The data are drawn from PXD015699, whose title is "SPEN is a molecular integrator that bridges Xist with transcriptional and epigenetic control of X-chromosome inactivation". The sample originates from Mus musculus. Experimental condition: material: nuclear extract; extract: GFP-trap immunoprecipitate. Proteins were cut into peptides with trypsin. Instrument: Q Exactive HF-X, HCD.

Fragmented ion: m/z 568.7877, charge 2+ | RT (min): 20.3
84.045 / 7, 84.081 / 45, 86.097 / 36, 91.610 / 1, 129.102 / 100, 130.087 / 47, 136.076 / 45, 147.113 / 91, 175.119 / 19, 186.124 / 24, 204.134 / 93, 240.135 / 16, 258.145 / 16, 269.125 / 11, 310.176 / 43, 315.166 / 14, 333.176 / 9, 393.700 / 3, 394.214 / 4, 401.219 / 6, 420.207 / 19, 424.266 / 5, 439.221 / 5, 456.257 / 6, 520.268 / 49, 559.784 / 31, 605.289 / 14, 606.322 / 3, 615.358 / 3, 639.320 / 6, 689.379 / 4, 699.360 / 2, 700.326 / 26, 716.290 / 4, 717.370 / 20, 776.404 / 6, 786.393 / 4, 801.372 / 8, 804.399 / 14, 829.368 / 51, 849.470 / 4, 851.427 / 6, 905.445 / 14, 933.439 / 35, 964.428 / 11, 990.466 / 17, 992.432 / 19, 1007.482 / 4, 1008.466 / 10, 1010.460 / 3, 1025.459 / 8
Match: ERFVGQSEGK
Confidence in the match: 0.99
Alternative assignments: nothing close
PTMs: none; Formula: C48H77N15O17; Precursor mass error: -1.2 ppm; Matched intensity: 61%; Bond coverage: 6 of 9; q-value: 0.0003; Species: Mus musculus; Observed mass: 1135.561 Da; Residues whose order the peaks leave open: E1-R2, F3-V4, G5-Q6
Fragment assignments:
immonium E-H2O	84.05
immonium K-NH3	84.08
y1-H2O	129.10
y1-NH3	130.09
y1	147.11
y2-H2O	186.12
y2	204.13
b2-NH3	269.13
y3-H2O	315.17
y3	333.18
b7-H2O²⁺	393.70
y4	420.21
precursor-H2O²⁺	559.78
y6	605.29
a6	689.38
b6-H2O	699.36
b6	717.37
a7	776.40
b7-H2O	786.39
b7	804.40
y8	851.43
a8	905.45
b8	933.44
b9	990.47